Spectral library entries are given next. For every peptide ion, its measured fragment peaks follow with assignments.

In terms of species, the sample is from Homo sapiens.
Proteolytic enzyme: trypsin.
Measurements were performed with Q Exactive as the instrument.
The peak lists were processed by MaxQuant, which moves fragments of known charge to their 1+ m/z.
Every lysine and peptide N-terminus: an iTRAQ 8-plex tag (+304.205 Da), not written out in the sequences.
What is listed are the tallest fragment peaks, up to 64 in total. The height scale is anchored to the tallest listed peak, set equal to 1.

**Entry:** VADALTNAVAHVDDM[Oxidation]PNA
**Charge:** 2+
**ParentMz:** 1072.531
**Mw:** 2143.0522
mz        Height    Ion
110.072   0.05      imm H
141.055   0.01
143.100   0.02
145.101   0.03
147.109   0.02
155.070   0.05
163.112   0.01
173.082   0.01
175.119   0.04
201.183   0.04
203.185   0.01
219.194   0.03
221.196   0.01
277.217   0.04
294.244   0.02
301.151   0.03      y3+
304.230   0.01
305.212   0.04      intact tag
376.289   0.02      a1+
381.167   0.02
404.280   0.13      b1+
418.298   0.01
451.319   0.02
461.303   0.02
475.320   0.02      b2+
488.286   0.02
504.347   0.01
532.341   0.02
590.345   0.06      b3+
661.376   0.02      b4+
774.468   0.03      b5+
791.437   0.01      b13++
849.955   0.01
850.381   0.01
875.510   0.01      b6+
876.491   0.01
890.466   0.02
908.460   0.03
923.459   0.01
980.642   0.02
989.558   0.01      b7+
996.506   0.01
1039.536  0.01
1060.597  0.04      b8+
1060.607  0.02
1094.515  0.04
1159.662  0.04      b9+
1165.549  0.07
1230.699  0.07      b10+
1367.760  0.06      b11+
1430.684  0.01
1466.835  0.03      b12+
1613.844  0.02
1613.866  0.02
1696.875  0.09      b14+
1741.920  0.03
1742.886  0.02
1833.942  0.12
1840.963  0.02
1843.926  0.05      b15+
1925.991  0.04
2080.060  0.10
2126.150  0.11
2144.188  1.00
Conf.: 0.99